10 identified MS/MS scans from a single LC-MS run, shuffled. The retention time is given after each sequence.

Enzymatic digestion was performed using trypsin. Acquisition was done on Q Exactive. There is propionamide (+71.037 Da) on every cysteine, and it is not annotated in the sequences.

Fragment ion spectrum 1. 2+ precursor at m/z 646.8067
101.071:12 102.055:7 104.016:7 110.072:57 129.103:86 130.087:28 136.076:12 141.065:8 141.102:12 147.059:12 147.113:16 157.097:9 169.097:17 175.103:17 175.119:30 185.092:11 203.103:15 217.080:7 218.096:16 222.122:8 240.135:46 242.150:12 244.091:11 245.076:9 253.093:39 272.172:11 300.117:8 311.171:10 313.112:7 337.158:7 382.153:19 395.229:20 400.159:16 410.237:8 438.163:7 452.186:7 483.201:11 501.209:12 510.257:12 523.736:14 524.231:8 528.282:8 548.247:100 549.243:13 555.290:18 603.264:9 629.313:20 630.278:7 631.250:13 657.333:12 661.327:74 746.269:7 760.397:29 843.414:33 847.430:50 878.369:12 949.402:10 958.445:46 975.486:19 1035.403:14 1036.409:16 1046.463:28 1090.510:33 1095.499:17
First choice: TTDQSVIGNSDR
Est. probability: 99%
Explained peaks: immonium Q at 101.071, y1 at 175.119, b2-H2O at 185.092, b2 at 203.103, b3-H2O at 300.117, y5 at 548.247, y6 at 661.327, y7 at 760.397, y8 at 847.430, y9 at 975.486, y10 at 1090.510
RT (min): 18.4

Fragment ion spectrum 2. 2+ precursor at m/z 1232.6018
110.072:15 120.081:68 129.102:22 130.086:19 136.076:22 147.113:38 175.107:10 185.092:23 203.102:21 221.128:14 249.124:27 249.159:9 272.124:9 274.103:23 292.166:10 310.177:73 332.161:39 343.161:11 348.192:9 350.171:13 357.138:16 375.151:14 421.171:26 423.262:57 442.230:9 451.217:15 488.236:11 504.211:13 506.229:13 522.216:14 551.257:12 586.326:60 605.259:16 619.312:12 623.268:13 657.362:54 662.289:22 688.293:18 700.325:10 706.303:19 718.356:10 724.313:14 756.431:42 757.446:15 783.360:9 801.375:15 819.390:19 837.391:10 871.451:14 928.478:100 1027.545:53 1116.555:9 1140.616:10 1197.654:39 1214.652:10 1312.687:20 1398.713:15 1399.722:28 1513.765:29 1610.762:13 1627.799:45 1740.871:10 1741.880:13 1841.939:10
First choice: TTFTGDTLNNSN[Deamidated]GLVGDVAYLYK
Est. probability: 98%
Explained peaks: immonium F at 120.081, y1-H2O at 129.102, y1-NH3 at 130.086, immonium Y at 136.076, y1 at 147.113, a2 at 175.107, b2-H2O at 185.092, b2 at 203.102, internal TF-CO at 221.128, internal TF at 249.124, internal VGD at 272.124, internal TGD at 274.103, y2-H2O at 292.166, y2 at 310.177, b3-H2O at 332.161, internal GDVA at 343.161, internal AYL at 348.192, b3 at 350.171, internal TGDT at 375.151, internal FTGD at 421.171, y3 at 423.262, b4 at 451.217, y4 at 586.326, b6-H2O at 605.259, b6 at 623.268, y5 at 657.362, b7-H2O at 706.303, b7 at 724.313, y6 at 756.431, b8-H2O at 819.390, b8 at 837.391, y7 at 871.451, y8 at 928.478, y9 at 1027.545, y10 at 1140.616, y11 at 1197.654, y12 at 1312.687, y13 at 1399.722, y14 at 1513.765, y15-NH3 at 1610.762, y15 at 1627.799, y16 at 1740.871, y16 13C at 1741.880, y17 at 1841.939
RT (min): 50.0

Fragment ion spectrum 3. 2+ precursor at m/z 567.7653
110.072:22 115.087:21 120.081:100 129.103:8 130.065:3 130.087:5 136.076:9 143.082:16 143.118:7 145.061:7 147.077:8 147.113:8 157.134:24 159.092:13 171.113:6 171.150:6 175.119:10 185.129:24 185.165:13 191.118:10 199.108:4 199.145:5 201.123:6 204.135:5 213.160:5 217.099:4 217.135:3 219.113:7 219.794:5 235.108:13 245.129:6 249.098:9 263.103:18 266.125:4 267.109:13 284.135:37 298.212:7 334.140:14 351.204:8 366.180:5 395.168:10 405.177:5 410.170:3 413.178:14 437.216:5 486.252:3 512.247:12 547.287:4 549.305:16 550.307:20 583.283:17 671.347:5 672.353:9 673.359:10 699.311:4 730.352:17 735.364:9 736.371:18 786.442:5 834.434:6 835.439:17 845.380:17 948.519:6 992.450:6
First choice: AAFDFAVEHQ
Est. probability: 99%
Explained peaks: immonium H at 110.072, a2 at 115.087, immonium F at 120.081, b2 at 143.082, internal AV-CO at 143.118, y1 at 147.077, internal AV at 171.113, internal AF-CO at 191.118, internal AF at 219.113, internal FD-CO at 235.108, internal FD at 263.103, y2-H2O at 266.125, y2-NH3 at 267.109, y2 at 284.135, internal AFD at 334.140, internal VEH at 366.180, y3-H2O at 395.168, b4 at 405.177, internal FDF at 410.170, y3 at 413.178, internal AVEH at 437.216, y4 at 512.247, y5 at 583.283, y6 at 730.352, y7 at 845.380, y8 at 992.450
RT (min): 34.6

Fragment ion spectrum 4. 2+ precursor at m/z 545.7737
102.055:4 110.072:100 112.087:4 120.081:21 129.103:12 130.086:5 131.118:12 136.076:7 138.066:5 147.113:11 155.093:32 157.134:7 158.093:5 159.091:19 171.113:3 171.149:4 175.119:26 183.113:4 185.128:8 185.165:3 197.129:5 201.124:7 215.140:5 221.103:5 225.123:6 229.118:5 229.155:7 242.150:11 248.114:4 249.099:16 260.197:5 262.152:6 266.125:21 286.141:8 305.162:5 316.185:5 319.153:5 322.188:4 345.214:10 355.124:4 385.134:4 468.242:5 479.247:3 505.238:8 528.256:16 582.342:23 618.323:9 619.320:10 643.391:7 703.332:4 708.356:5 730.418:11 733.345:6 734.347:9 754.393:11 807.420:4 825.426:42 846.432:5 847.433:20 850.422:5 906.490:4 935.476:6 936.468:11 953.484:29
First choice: HQAGDFLFR
Est. probability: 99%
Explained peaks: immonium H at 110.072, immonium R-NH3 at 112.087, immonium F at 120.081, y1-NH3 at 158.093, y1 at 175.119, b2-H2O at 248.114, b2-NH3 at 249.099, b2 at 266.125, y2-NH3 at 305.162, b3-H2O at 319.153, y2 at 322.188, y8-H2O^2+ at 468.242, y4 at 582.342, y6 at 754.393, y7-H2O at 807.420, y7 at 825.426, y8-H2O at 935.476, y8-NH3 at 936.468, y8 at 953.484
RT (min): 30.8

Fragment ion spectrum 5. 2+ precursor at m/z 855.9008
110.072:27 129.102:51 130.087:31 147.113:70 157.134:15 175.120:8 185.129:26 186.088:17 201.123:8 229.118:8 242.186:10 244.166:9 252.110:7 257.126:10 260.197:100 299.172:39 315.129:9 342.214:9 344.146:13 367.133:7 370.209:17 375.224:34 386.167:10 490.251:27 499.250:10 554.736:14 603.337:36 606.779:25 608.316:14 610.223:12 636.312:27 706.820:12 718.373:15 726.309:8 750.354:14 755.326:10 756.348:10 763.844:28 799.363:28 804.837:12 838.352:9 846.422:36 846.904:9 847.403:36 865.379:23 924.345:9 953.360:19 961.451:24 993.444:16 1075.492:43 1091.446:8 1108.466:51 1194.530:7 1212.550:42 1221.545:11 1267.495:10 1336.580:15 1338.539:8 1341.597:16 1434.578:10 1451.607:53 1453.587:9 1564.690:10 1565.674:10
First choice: IANAEHNDGADIDDLK
Est. probability: 99%
Explained peaks: immonium H at 110.072, y1-H2O at 129.102, y1-NH3 at 130.087, y1 at 147.113, a2 at 157.134, b2 at 185.129, internal AN at 186.088, internal DI-CO at 201.123, internal DI at 229.118, y2-H2O at 242.186, internal HN at 252.110, internal ANA at 257.126, y2 at 260.197, b3 at 299.172, internal NAE at 315.129, a4 at 342.214, internal DID at 344.146, b4 at 370.209, y3 at 375.224, internal ANAE at 386.167, y4 at 490.251, b5 at 499.250, b11^2+ at 554.736, y5 at 603.337, y11^2+ at 606.779, a6 at 608.316, b6 at 636.312, y13^2+ at 706.820, b14^2+ at 726.309, b7 at 750.354, y14-NH3^2+ at 755.326, y14^2+ at 763.844, y15^2+ at 799.363, y8 at 846.422, parent-H2O^2+ at 846.904, b8 at 865.379, y9 at 961.451, b10 at 993.444, y10 at 1075.492, b11-NH3 at 1091.446, b11 at 1108.466, y11-H2O at 1194.530, y11 at 1212.550, b12 at 1221.545, b13 at 1336.580, y12 at 1341.597, b14-NH3 at 1434.578, b14 at 1451.607, b15 at 1564.690
RT (min): 22.4

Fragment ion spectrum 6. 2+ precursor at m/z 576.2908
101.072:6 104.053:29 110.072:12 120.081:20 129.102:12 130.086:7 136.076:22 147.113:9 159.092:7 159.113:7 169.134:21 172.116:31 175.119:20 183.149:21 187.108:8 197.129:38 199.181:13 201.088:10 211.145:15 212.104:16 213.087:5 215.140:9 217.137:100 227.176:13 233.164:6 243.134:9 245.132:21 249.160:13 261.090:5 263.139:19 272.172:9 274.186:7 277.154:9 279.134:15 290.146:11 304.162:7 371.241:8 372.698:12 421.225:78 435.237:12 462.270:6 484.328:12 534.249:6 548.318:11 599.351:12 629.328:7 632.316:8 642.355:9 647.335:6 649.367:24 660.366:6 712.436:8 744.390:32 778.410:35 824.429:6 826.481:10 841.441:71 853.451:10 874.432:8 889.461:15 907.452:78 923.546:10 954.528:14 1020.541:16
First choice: MLEETIRPY
Est. probability: 99%
Explained peaks: immonium M at 104.053, immonium Y at 136.076, a2 at 217.137, b2 at 245.132, y2 at 279.134, internal TIR at 371.241, y3 at 435.237, y4 at 548.318, y5 at 649.367, y6 at 778.410, y7 at 907.452, y8 at 1020.541
RT (min): 31.4

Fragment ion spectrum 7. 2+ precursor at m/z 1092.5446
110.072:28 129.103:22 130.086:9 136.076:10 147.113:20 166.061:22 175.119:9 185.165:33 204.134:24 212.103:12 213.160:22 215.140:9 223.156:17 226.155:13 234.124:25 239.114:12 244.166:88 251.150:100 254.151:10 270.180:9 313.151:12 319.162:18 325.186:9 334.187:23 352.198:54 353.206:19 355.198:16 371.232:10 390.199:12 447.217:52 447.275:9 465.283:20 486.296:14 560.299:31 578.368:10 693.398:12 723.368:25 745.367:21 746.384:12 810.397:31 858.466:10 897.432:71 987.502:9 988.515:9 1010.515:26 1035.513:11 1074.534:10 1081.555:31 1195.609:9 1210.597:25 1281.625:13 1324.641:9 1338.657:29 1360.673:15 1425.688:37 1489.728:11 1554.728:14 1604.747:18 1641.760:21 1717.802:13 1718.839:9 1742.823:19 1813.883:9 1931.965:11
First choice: VIGTATSESGAEAISSYLGAN[Deamidated]GK
Est. probability: 99%
Explained peaks: y1-H2O at 129.103, y1-NH3 at 130.086, immonium Y at 136.076, y1 at 147.113, a2 at 185.165, y2 at 204.134, b2 at 213.160, b3 at 270.180, y3 at 319.162, b4 at 371.232, y4 at 390.199, y5 at 447.217, y6 at 560.299, y7 at 723.368, y8 at 810.397, y9 at 897.432, y10 at 1010.515, y11 at 1081.555, y12 at 1210.597, y13 at 1281.625, y14 at 1338.657, y15 at 1425.688, y16 at 1554.728, y17 at 1641.760, y18 at 1742.823
RT (min): 41.8

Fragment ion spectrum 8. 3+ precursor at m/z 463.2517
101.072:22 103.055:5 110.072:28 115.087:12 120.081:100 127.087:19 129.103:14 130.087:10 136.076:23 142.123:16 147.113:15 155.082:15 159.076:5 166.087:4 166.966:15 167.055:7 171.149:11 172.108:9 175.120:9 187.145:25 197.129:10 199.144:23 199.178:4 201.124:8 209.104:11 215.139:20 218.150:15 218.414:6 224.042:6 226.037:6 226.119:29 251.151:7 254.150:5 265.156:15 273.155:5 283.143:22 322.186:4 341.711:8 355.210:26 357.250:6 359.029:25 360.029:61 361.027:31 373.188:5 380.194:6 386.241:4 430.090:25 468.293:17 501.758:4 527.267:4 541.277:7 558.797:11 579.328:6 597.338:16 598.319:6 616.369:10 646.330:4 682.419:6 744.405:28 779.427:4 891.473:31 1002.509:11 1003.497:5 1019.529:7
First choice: ITGPQFFELHAK
Est. probability: 99%
Explained peaks: immonium Q at 101.072, immonium H at 110.072, immonium F at 120.081, internal GP-CO at 127.087, y1-H2O at 129.103, y1-NH3 at 130.087, y1 at 147.113, internal GP at 155.082, internal TG at 159.076, a2 at 187.145, b2-H2O at 197.129, y2-NH3 at 201.124, internal HA at 209.104, b2 at 215.139, y2 at 218.150, internal PQ at 226.119, internal LH at 251.151, b3-H2O at 254.150, internal GPQ at 283.143, internal LHA at 322.186, y3 at 355.210, internal PQF at 373.188, internal ELH at 380.194, y4 at 468.293, y8-NH3^2+ at 501.758, y9^2+ at 558.797, y5-H2O at 579.328, y5 at 597.338, y6 at 744.405, y7 at 891.473, y8-NH3 at 1002.509, y8 at 1019.529
RT (min): 35.4

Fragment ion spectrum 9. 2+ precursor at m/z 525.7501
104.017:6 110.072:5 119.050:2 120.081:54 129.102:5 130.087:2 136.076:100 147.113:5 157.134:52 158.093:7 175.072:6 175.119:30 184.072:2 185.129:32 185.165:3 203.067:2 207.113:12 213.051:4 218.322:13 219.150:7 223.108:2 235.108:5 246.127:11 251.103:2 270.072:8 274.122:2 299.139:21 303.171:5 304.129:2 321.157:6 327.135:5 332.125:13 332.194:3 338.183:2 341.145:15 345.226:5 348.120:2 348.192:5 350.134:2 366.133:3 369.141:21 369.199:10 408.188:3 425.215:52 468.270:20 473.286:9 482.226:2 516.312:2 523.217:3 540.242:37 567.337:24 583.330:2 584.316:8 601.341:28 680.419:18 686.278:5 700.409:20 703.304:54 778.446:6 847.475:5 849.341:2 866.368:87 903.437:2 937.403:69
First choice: IAYYDSYR
Est. probability: 99%
Explained peaks: immonium Y at 136.076, a2 at 157.134, y1-NH3 at 158.093, internal DS-CO at 175.072, y1 at 175.119, b2 at 185.129, internal DS at 203.067, internal AY-CO at 207.113, internal SY-CO at 223.108, internal AY at 235.108, internal SY at 251.103, internal YY-CO at 299.139, y2-NH3 at 321.157, internal YY at 327.135, y2 at 338.183, b3 at 348.192, y3-NH3 at 408.188, y3 at 425.215, y4-NH3 at 523.217, y4 at 540.242, y5-NH3 at 686.278, y5 at 703.304, y6-NH3 at 849.341, y6 at 866.368, y7 at 937.403
RT (min): 25.4

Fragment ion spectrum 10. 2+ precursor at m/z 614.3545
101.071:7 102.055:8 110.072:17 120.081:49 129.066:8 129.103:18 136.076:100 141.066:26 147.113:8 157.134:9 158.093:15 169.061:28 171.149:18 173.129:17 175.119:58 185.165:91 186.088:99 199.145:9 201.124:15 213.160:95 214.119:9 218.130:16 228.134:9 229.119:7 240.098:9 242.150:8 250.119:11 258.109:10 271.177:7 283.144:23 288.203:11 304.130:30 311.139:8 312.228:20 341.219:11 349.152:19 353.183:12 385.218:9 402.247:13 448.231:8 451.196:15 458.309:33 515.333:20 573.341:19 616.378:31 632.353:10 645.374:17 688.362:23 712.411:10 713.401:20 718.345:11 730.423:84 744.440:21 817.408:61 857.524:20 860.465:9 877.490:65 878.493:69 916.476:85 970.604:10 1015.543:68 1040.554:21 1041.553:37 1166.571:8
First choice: VLVVEDN[Deamidated]GLLR
Est. probability: 99%
Explained peaks: immonium E at 102.055, y1-NH3 at 158.093, y1 at 175.119, a2 at 185.165, b2 at 213.160, y2-NH3 at 271.177, y2 at 288.203, b3 at 312.228, y4 at 458.309, y5 at 573.341, y6 at 688.362, y7 at 817.408, y8 at 916.476, y9 at 1015.543
RT (min): 37.9